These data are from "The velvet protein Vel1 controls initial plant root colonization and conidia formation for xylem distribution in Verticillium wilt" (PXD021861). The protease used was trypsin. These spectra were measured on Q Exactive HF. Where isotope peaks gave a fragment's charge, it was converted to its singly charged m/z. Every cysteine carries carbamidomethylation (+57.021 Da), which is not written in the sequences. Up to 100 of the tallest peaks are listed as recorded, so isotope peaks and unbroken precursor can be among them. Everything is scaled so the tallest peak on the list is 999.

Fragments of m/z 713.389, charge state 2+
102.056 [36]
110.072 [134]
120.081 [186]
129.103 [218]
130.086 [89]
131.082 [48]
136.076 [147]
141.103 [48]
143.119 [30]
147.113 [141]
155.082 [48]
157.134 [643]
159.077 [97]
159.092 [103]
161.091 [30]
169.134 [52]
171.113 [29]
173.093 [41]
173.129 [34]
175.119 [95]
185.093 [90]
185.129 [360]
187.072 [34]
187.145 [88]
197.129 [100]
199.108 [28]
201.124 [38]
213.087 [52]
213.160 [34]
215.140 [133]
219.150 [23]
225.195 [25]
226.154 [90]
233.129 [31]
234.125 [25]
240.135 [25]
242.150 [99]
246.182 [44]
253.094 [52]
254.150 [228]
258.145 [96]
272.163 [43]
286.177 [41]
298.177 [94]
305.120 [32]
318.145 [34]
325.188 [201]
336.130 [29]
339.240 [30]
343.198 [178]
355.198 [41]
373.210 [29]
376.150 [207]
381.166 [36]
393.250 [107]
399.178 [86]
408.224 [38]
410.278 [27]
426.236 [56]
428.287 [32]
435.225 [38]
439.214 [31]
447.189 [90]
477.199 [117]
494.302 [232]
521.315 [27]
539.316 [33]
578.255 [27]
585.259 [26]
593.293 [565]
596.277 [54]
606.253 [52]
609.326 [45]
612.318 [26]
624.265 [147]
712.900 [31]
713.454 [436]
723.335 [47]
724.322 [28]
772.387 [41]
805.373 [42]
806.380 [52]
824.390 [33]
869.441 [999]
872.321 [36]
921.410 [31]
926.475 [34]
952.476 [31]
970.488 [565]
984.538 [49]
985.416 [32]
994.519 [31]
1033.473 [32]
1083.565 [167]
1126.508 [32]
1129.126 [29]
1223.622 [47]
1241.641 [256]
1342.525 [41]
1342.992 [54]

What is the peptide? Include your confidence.
ALGTLTPYDTFVK (prob. 90%)

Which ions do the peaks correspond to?
147.113,y1 +K
246.182,y2 +V
393.250,y3 +F
494.302,y4 +T
609.326,y5 +D
772.387,y6 +Y
869.441,y7 +P
435.225,y7^2+
970.488,y8 +T
1083.565,y9 +L
1241.641,y11 +GT
185.129,b2 +AL
242.150,b3 +G
343.198,b4 +T
129.103,y1-H2O
130.086,y1-NH3
952.476,y8-H2O
1223.622,y11-H2O
612.318,y11-H2O^2+
325.188,b4-H2O
539.316,b6-H2O
157.134,a2
131.082,internal-GT-CO
143.119,internal-LG-CO
159.077,internal-GT
171.113,internal-LG
187.145,internal-TL-CO
197.129,internal-TL-H2O
199.108,internal-TP
215.140,internal-TL
254.150,internal-LGT-H2O
272.163,internal-LGT
373.210,internal-GTLT
376.150,internal-PYD
477.199,internal-TPYD
624.265,internal-PYDTF
723.335,internal-PYDTFV
120.081,imm. F
136.076,imm. Y

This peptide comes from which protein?
Trehalase (BJF96_g7255, A0AA44WEV5), residues 712 to 724 (shared; other genes: 1).

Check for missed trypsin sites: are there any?
Zero.

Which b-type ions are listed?
b2, b3 and b4.